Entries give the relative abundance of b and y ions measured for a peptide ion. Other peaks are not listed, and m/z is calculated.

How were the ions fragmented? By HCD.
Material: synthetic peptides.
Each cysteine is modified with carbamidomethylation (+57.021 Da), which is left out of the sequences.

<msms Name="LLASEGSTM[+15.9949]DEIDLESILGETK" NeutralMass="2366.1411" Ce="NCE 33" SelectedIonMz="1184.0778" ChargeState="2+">
<productMz>147.1128 227.1754 248.1605 434.2245 547.3086 660.3926 747.4247 876.4673 989.5513 1104.5782 1217.6624 1346.7050</productMz>
<intensity>300 760 539 1000 961 225 695 364 265 747 539 220</intensity>
<annotation>"y1" "b2" "y2" "y4" "y5" "y6" "y7" "y8" "y9" "y10" "y11" "y12"</annotation>
</msms>

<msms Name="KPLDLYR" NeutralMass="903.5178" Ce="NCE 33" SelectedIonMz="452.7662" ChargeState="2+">
<productMz>175.1190 226.1550 338.1823 339.2391 388.7187 451.2664 566.2933 679.3774 776.4301</productMz>
<intensity>171 37 35 18 157 241 283 320 1000</intensity>
<annotation>"y1" "b2" "y2" "b3" "y6^2+" "y3" "y4" "y5" "y6"</annotation>
</msms>

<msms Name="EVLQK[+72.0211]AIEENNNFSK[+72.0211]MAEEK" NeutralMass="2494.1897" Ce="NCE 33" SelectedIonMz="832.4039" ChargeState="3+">
<productMz>147.1128 229.1183 276.1554 335.6921 342.2024 404.1995 405.1980 447.7155 470.2609 476.2351 521.2497 607.2756 670.3770 741.4141 807.3917 854.4982 894.4237 983.5408 1041.4921 1112.5834 1155.5350 1269.5780 1383.6208 1512.6635 1641.7061</productMz>
<intensity>195 403 325 25 94 39 233 25 115 586 34 677 224 319 338 161 1000 69 489 46 221 112 57 46 32</intensity>
<annotation>"y1" "b2" "y2" "b5^2+" "b3" "y6^2+" "y3" "y7^2+" "b4" "y4" "y8^2+" "y5" "b5" "b6" "y6" "b7" "y7" "b8" "y8" "b9" "y9" "y10" "y11" "y12" "y13"</annotation>
</msms>

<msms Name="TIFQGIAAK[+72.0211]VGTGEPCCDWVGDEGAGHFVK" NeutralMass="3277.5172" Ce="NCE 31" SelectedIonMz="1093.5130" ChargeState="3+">
<productMz>147.1128 215.1390 362.2074 393.2496 530.3085 547.2875 558.2776 587.3300 660.3715 715.3886 731.4086 802.4457 844.4312 959.4581 1002.5618 1016.4796 1101.6302 1115.5480 1301.6273 1443.6448</productMz>
<intensity>64 1000 143 229 91 82 175 115 76 197 32 49 323 184 144 992 28 353 104 53</intensity>
<annotation>"y1" "b2" "b3" "y3" "y4" "b5" "y11^2+" "y5" "b6" "y7" "b7" "b8" "y8" "y9" "b9" "y10" "b10" "y11" "y12" "b27^2+"</annotation>
</msms>

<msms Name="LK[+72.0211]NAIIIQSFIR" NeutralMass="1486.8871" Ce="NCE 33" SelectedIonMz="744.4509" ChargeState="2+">
<productMz>175.1190 288.2030 314.2074 428.2504 499.2875 522.3035 612.3715 650.3621 763.4461 876.5302 989.6143 1060.6514 1174.6942</productMz>
<intensity>340 68 440 272 339 59 78 182 431 838 542 337 1000</intensity>
<annotation>"y1" "y2" "b2" "b3" "b4" "y4" "b5" "y5" "y6" "y7" "y8" "y9" "y10"</annotation>
</msms>

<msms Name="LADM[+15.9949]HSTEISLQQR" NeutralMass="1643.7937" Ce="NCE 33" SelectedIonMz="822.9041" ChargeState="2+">
<productMz>175.1190 185.1284 300.1554 303.1775 431.2361 447.1908 544.3202 584.2497 599.8124 631.3522 671.2817 673.3301 730.8436 744.4363 766.3621 873.4789 901.3720 974.5266 1061.5586 1198.6174</productMz>
<intensity>221 52 209 70 120 60 87 71 257 361 71 105 84 182 57 190 75 461 1000 278</intensity>
<annotation>"y1" "b2" "b3" "y2" "y3" "b4" "y4" "b5" "y10^2+" "y5" "b6" "y11^2+" "y12^2+" "y6" "y13^2+" "y7" "b8" "y8" "y9" "y10"</annotation>
</msms>

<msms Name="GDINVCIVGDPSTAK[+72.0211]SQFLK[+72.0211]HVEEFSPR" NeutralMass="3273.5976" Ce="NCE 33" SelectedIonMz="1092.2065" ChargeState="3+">
<productMz>173.0557 175.1190 272.1717 286.1397 359.2037 400.1827 499.2511 506.2722 635.3148 657.3461 764.3574 794.9095 838.4255 863.4258 928.4557 938.4836 974.0021 1000.4847 1024.5260 1068.0420 1116.5684 1174.0819 1200.6007 1202.5927 1227.5674 1252.1268 1308.6688 1313.6848 1460.7533 1588.8118 1599.7683 1675.8439 1875.9600 1946.9971</productMz>
<intensity>19 84 164 202 165 207 275 182 172 16 316 13 55 272 36 85 57 613 74 21 1000 87 338 319 14 213 87 244 222 112 21 288 80 29</intensity>
<annotation>"b2" "y1" "y2" "b3" "y3" "b4" "b5" "y4" "y5" "y10^2+" "y6" "y12^2+" "y13^2+" "y7" "b9" "y14^2+" "y15^2+" "y8" "y16^2+" "y17^2+" "y18^2+" "y19^2+" "y9" "y20^2+" "b12" "y21^2+" "y22^2+" "y10" "y11" "y12" "b15" "y13" "y14" "y15"</annotation>
</msms>

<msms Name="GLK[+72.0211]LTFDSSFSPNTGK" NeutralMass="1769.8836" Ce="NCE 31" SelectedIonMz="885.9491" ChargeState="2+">
<productMz>147.1128 171.1128 204.1343 305.1819 371.2289 419.2249 484.3130 511.2637 516.2776 585.3607 603.3097 700.8383 732.4291 733.8618 750.3781 837.4101 924.4421 1039.4691 1168.5885 1186.5375 1255.6205 1287.5852 1400.6692</productMz>
<intensity>272 292 85 178 1000 103 100 30 832 94 320 55 13 33 187 273 135 186 98 348 8 423 126</intensity>
<annotation>"y1" "b2" "y2" "y3" "b3" "y4" "b4" "b9^2+" "y5" "b5" "y6" "y13^2+" "b6" "b13^2+" "y7" "y8" "y9" "y10" "b10" "y11" "b11" "y12" "y13"</annotation>
</msms>